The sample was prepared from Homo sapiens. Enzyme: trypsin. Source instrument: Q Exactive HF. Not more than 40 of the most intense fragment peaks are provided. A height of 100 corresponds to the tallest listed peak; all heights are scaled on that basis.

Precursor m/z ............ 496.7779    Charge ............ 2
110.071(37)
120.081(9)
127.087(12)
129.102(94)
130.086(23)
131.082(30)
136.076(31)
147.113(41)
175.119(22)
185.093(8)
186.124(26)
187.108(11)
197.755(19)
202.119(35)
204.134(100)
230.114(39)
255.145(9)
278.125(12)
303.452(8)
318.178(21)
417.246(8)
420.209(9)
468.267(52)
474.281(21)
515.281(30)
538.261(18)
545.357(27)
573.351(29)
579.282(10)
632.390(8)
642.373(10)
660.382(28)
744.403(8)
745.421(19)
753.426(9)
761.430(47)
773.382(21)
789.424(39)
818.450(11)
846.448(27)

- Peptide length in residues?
  The peptide is 9 residues long.

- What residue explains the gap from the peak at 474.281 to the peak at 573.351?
  Delta = 99.070; match: valine (V) (residue mass 99.068).

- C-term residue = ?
  Lysine, symbol K.

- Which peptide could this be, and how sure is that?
  * RAVFVSEGK	0.99

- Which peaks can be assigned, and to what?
  * 147.113 = y1
* 204.134 = y2
* 420.209 = y4
* 474.281 = b4
* 573.351 = b5
* 660.382 = b6
* 789.424 = b7
* 846.448 = b8
* 129.102 = y1-H2O
* 130.086 = y1-NH3
* 186.124 = y2-H2O
* 187.108 = y2-NH3
* 642.373 = b6-H2O
* 545.357 = a5
* 632.390 = a6
* 761.430 = a7
* 818.450 = a8
* 417.246 = internal-AVFV
* 120.081 = imm(F)

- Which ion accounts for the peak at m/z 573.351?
  The peak at m/z 573.351 is assigned to b5, which represents the first 5 residues (RAVFV), charge 1+.

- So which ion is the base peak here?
  m/z 204.134 is due to y2, that is, the last 2 residues (GK), charge 1+.

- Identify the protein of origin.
  Coronin-1A (CORO1A, P31146), residues 225 to 233.

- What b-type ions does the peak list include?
  b4, b5, b6, b7 and b8.